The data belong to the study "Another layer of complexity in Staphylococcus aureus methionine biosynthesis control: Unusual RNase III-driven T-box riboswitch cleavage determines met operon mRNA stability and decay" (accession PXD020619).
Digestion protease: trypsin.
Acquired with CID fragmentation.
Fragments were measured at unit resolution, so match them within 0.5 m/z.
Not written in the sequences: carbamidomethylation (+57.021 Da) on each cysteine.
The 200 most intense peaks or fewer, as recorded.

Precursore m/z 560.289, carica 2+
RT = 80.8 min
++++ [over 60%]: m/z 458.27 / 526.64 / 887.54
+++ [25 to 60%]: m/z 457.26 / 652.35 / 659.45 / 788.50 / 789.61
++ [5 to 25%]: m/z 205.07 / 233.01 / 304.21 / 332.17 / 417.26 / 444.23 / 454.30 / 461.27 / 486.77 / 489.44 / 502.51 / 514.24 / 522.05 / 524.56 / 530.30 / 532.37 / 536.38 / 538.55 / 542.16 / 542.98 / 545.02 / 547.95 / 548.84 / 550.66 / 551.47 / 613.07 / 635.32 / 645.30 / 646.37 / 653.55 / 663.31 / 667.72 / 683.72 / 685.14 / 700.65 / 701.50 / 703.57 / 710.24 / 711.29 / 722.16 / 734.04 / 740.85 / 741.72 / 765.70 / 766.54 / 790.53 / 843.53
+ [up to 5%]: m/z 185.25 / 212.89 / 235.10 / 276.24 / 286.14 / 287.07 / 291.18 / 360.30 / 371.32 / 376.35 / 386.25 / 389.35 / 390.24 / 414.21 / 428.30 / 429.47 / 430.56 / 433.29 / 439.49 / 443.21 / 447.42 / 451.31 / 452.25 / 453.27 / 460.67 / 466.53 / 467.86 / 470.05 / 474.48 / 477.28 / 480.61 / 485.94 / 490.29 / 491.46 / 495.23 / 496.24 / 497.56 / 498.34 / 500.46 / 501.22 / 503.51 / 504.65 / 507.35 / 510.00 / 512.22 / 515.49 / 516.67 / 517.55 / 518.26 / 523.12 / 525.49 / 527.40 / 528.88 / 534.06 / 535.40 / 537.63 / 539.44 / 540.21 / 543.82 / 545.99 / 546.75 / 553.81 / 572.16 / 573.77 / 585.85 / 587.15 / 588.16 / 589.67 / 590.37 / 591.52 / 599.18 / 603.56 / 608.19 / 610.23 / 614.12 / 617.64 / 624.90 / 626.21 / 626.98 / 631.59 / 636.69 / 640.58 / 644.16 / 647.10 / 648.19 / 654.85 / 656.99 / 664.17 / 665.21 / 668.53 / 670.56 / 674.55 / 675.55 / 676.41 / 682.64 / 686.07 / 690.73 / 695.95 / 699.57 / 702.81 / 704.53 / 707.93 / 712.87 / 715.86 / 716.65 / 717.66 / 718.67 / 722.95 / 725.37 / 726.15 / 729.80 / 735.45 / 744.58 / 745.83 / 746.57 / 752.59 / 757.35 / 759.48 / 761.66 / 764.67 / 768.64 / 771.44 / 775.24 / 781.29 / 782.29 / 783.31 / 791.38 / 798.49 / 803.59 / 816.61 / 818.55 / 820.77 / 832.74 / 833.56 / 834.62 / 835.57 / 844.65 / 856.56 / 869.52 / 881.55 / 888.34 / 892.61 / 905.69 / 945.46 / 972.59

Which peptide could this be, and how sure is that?
TMVEELIER
Conf.: 0.99

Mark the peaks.
205.07 (a2), 233.01 (b2), 332.17 (b3), 417.26 (y3), 444.23 (y7++ or b4-NH3), 461.27 (b4), 530.30 (y4), 551.47 (parent-H2O++), 659.45 (y5), 788.50 (y6), 798.49 (b7-H2O), 887.54 (y7), 945.46 (b8)